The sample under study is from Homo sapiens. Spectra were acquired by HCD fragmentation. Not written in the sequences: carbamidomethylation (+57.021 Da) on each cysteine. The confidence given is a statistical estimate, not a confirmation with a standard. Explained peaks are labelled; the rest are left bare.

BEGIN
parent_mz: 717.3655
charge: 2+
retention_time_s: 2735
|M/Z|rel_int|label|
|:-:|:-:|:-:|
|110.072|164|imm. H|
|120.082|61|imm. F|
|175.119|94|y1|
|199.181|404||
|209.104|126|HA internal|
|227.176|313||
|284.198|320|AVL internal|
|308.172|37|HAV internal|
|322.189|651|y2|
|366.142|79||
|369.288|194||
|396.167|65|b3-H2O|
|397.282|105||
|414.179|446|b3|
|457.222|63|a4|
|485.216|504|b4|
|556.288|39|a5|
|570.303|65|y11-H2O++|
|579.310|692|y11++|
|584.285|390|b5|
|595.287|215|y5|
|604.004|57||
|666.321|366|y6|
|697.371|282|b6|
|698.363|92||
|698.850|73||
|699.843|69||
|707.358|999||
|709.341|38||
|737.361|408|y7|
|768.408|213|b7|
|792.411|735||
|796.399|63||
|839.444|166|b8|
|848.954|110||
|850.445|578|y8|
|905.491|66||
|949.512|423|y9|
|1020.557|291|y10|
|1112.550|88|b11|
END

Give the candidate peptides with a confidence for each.
FEHAVLAAGTDFR
Certainty: 99%

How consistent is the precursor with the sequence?
The error is +4.6 ppm, given a calculated m/z of 717.3622.

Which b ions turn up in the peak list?
b3, b4, b5, b6, b7, b8 and b11.